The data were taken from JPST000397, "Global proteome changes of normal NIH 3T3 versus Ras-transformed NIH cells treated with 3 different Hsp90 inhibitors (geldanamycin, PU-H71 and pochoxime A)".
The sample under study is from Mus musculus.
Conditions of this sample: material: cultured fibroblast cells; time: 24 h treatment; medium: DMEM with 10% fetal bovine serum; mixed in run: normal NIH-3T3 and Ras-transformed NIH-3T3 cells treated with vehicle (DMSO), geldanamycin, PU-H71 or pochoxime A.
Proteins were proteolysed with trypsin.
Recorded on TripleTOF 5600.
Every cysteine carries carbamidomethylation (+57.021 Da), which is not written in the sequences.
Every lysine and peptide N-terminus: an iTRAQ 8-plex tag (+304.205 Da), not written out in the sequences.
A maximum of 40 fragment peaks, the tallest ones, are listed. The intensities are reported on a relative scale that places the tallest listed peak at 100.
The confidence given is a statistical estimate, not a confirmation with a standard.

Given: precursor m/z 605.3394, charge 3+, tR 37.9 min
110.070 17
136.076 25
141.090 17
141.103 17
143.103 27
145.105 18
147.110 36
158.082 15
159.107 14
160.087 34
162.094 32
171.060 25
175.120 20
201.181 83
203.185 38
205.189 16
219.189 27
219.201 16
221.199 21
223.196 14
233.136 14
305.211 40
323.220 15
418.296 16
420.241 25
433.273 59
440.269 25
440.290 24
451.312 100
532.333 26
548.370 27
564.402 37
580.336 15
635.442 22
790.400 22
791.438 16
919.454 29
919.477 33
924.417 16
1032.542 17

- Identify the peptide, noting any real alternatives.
  QVEEEIM[Oxidation]ALK
Estimated confidence: 0.99
Other possibilities: none in contention

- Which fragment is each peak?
  cleaved tag (305.211), b1 (433.273), y1 (451.312), b2 (532.333), y2 (564.402), y3 (635.442), b5 (919.477), b6 (1032.542)